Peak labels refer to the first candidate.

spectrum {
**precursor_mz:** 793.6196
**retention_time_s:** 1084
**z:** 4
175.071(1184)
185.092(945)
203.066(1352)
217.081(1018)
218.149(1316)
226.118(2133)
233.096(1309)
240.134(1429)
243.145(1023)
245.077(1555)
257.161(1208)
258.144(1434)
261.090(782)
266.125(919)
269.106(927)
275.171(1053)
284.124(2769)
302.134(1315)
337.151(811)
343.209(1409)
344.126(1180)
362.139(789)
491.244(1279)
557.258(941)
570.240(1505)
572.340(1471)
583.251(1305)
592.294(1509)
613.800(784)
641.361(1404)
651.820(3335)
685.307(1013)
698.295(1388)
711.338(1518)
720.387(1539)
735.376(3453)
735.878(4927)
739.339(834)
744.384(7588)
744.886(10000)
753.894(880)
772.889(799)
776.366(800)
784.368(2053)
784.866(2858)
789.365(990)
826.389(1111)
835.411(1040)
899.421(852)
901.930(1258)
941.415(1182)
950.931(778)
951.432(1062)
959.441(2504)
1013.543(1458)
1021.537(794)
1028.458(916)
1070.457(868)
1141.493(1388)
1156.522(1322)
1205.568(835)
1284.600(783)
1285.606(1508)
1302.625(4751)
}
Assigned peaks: 275.171 is y2 +QK, 491.244 is y4 +SE, 592.294 is y5 +T, 720.387 is y6 +K, 835.411 is y7 +D, 1205.568 is y11, 1302.625 is y12 +P, 651.820 is y12 2+, 772.889 is y14 2+ +NK, 901.930 is y16 2+ +EE, 959.441 is y17 2+ +D, 203.066 is b2 +DS, 302.134 is b3 +V, 570.240 is b5 +MH, 698.295 is b6 +Q, 826.389 is b7 +K, 941.415 is b8 +D, 1070.457 is b9 +E, 1141.493 is b10 +A, 685.307 is b12 2+ +LD, 257.161 is y2-H2O, 258.144 is y2-NH3, 1285.606 is y12-NH3, 950.931 is y17-NH3 2+, 284.124 is b3-H2O, 175.071 is a2, 789.365 is prec-NH3 4+, 583.251 is internal PGGQQD, 951.432 is y17-NH3 2+ iso1
ID: DSVMHQKDEALDEENKPGGQQDKTSEQK (almost certain, 99%)
Modified residues: none | Calculated monoisotopic mass: 3170.4422 Da | Share of listed intensity explained: 41% | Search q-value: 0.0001 | Protein match: Microtubule-associated protein 1A (Map1a, Q9QYR6) | Residues: 1369-1396 | Species: Mus musculus | Observed mass: 3170.449 Da | Residues the ladder does not order: D1-S2, M4-H5, N15-K16, G18-Q21, S25-E26, Q27-K28

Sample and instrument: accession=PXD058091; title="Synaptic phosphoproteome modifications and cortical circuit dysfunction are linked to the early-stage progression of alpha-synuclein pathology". Biological source: Mus musculus. Sample details: strain: C57; material: sensorimotor cortex homogenate; treatment: monomeric alpha-synuclein (control); time: 3 months post-injection; extract: phosphopeptide enrichment (PolyMAC). Proteins were proteolysed with trypsin. Acquisition details: instrument Orbitrap Fusion Lumos, fragmentation HCD.